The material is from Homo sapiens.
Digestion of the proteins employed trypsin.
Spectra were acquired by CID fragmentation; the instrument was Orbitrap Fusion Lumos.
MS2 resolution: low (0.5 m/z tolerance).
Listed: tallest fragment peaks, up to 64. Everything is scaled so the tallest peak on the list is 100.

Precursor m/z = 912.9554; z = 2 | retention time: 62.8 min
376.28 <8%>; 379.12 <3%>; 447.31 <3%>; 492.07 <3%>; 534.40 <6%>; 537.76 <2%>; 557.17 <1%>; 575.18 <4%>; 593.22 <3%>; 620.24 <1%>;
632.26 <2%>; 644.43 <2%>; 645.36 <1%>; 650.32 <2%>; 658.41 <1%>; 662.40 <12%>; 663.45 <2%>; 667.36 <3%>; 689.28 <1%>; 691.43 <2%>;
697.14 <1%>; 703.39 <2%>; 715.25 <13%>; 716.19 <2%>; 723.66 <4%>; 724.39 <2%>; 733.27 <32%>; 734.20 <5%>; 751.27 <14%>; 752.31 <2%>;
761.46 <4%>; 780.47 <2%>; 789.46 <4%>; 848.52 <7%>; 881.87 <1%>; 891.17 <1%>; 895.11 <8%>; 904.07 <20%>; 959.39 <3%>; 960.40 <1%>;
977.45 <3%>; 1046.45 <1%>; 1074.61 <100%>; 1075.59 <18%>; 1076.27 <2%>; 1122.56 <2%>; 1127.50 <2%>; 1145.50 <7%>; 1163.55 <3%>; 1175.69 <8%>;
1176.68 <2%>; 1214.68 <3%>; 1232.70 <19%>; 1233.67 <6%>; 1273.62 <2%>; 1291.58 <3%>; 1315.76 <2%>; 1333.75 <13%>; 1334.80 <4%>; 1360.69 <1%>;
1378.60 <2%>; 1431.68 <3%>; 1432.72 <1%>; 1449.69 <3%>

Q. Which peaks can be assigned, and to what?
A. 376.28 -> y1+ +K(+229.16), 447.31 -> y2+ +A, 534.40 -> y3+ +S, 662.40 -> y4+ +Q, 761.46 -> y5+ +V, 848.52 -> y6+ +S, 1074.61 -> y8+ +PE, 1175.69 -> y9+ +T, 1232.70 -> y10+ +G, 1333.75 -> y11+ +T, 667.36 -> y11++, 789.46 -> y13++ +ML, 379.12 -> b3+ +SC(+57.02)M, 492.07 -> b4+ +L, 593.22 -> b5+ +T, 751.27 -> b7+ +GT, 977.45 -> b9+ +PE, 1163.55 -> b11+ +SV, 1291.58 -> b12+ +Q, 1378.60 -> b13+ +S, 1449.69 -> b14+ +A, 1214.68 -> y10-H2O+, 715.25 -> y12-H2O++, 575.18 -> b5-H2O+, 632.26 -> b6-H2O+, 733.27 -> b7-H2O+, 959.39 -> b9-H2O+, 1145.50 -> b11-H2O+, 1273.62 -> b12-H2O+, 1431.68 -> b14-H2O+, 904.07 -> parent-H2O++, 663.45 -> y4+ M+1, 734.20 -> b7-H2O+ M+1, 752.31 -> b7+ M+1, 960.40 -> b9-H2O+ M+1, 1075.59 -> y8+ M+1, 1176.68 -> y9+ M+1, 1233.67 -> y10+ M+1, 1334.80 -> y11+ M+1

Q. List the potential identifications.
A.
- SC(+57.02)MLTGTPESVQSAK(+229.16): 0.99